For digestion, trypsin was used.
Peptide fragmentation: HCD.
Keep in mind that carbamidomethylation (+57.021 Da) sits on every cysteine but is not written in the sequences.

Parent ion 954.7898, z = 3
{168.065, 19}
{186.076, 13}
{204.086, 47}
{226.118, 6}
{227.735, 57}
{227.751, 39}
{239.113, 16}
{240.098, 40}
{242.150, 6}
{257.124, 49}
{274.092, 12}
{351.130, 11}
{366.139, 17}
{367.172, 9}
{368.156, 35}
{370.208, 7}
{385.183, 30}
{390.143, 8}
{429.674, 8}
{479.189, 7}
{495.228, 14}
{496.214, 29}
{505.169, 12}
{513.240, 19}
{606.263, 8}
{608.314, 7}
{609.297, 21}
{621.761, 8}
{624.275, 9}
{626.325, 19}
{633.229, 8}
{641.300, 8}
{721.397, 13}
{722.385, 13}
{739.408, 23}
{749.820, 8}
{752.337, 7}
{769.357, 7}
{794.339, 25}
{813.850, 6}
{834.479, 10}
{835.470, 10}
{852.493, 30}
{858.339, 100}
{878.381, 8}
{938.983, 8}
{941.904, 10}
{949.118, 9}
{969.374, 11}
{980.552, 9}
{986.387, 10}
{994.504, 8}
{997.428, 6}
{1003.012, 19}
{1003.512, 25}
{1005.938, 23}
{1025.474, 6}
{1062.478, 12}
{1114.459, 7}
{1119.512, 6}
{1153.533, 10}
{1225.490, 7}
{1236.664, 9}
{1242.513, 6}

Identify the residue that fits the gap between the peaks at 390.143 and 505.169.
For a gap of 115.026, the match is asparagine (N) with deamidation, with residue mass 115.027.

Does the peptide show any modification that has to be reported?
Yes. Mods: deamidation on N20 and oxidation on M22.

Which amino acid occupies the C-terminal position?
That is serine (S).

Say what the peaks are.
| m/z | ion |
|---|---|
| 226.118 | internal-QP |
| 239.113 | b2-H2O |
| 240.098 | b2-NH3 |
| 242.150 | internal-QL |
| 257.124 | b2 |
| 367.172 | b3-H2O |
| 368.156 | b3-NH3 |
| 370.208 | internal-QQL |
| 385.183 | b3 |
| 390.143 | y3 |
| 429.674 | y7++ |
| 495.228 | b4-H2O |
| 496.214 | b4-NH3 |
| 505.169 | y4 |
| 513.240 | b4 |
| 606.263 | internal-PQQN[Deamidated]H |
| 608.314 | b5-H2O |
| 609.297 | b5-NH3 |
| 621.761 | y10++ |
| 626.325 | b5 |
| 633.229 | y5 |
| 721.397 | b6-H2O |
| 722.385 | b6-NH3 |
| 739.408 | b6 |
| 749.820 | y12++ |
| 794.339 | y7-CH4SO |
| 813.850 | y13++ |
| 834.479 | b7-H2O |
| 835.470 | b7-NH3 |
| 852.493 | b7 |
| 858.339 | y7 |
| 941.904 | y15++ |
| 949.118 | precursor-NH3+++ |
| 969.374 | y8-NH3 |
| 980.552 | b8 |
| 997.428 | y16-NH3++ |
| 1005.938 | y16++ |
| 1062.478 | y17++ |
| 1114.459 | y9 |
| 1225.490 | y10-NH3 |
| 1236.664 | b10 |
| 1242.513 | y10 |

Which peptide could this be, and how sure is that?
QQQQLLIQQQQQQQQQPQQN[Deamidated]HM[Oxidation]S
How sure: fairly confident, 95%

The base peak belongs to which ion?
The peak at m/z 858.339 comes from y7, that is, the last 7 residues (PQQNHMS), charge 1+.

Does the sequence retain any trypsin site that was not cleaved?
No, none.